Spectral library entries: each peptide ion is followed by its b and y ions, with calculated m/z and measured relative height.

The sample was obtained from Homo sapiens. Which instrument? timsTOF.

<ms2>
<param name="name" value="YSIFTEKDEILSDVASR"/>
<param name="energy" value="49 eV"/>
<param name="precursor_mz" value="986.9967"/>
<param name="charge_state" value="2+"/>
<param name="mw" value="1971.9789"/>
<mz_array>432.257 511.255 634.315 741.345 747.400 860.484 869.440 1232.648</mz_array>
<intensity_array>1.00 0.89 0.85 0.54 0.60 0.73 0.61 0.52</intensity_array>
<assignment>"y4" "b4" "y6" "b6" "y7" "y8" "b7" "y11"</assignment>
</ms2>

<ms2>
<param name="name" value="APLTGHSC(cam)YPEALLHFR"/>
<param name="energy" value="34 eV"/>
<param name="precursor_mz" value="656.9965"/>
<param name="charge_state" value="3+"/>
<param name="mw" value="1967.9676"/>
<mz_array>282.181 289.158 332.674 459.246 491.777 542.748 572.330 607.269 685.414 756.452 844.404 885.494 900.946 982.547 987.435 1284.568</mz_array>
<intensity_array>0.64 0.75 0.13 0.69 0.93 1.00 0.63 0.12 0.57 0.57 0.82 0.12 0.80 0.63 0.48 0.85</intensity_array>
<assignment>"b3" "b6++" "b7++" "y3" "y8++" "b10++" "y4" "b11++" "y5" "y6" "y14++" "y7" "y15++" "y8" "b9" "b12"</assignment>
</ms2>

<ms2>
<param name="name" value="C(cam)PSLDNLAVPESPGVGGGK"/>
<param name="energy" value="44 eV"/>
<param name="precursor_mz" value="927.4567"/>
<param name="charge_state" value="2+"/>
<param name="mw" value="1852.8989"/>
<mz_array>261.156 345.123 458.207 571.320 573.234 687.277 800.361 884.447 983.516</mz_array>
<intensity_array>1.00 0.76 0.62 0.70 0.71 0.71 0.51 0.58 0.31</intensity_array>
<assignment>"y3" "b3" "b4" "y7" "b5" "b6" "b7" "y10" "y11"</assignment>
</ms2>

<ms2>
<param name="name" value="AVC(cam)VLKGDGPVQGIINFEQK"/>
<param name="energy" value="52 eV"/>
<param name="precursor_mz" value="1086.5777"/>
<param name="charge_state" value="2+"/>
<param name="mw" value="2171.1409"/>
<mz_array>331.143 404.214 543.296 551.282 665.325 728.412 778.409 843.439 900.461 948.515 1501.765</mz_array>
<intensity_array>0.44 0.73 1.00 0.26 0.37 0.19 0.37 0.59 0.20 0.50 0.21</intensity_array>
<assignment>"b3" "y3" "b5" "y4" "y5" "b7" "y6" "b8" "b9" "y8" "y14"</assignment>
</ms2>

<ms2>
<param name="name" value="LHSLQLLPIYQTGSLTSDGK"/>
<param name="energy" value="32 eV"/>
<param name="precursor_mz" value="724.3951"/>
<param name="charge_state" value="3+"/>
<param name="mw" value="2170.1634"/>
<mz_array>346.708 403.250 406.193 451.777 497.246 507.241 508.319 578.778 579.325 589.850 620.325 683.846 692.409 704.403 707.357 740.388 764.378 805.493 865.426 993.485 1015.630 1156.548 1178.693 1366.685</mz_array>
<intensity_array>0.37 1.00 0.32 0.50 0.69 0.51 0.38 0.38 0.35 0.51 0.29 0.42 0.87 0.61 0.24 0.26 0.41 0.30 0.43 0.06 0.51 0.52 0.25 0.37</intensity_array>
<assignment>"b6++" "b7++" "y4" "b8++" "y10++" "y5" "b9++" "y11++" "b5" "b10++" "y6" "y13++" "b6" "b12++" "y7" "y14++" "y8" "b7" "y9" "y10" "b9" "y11" "b10" "y13"</assignment>
</ms2>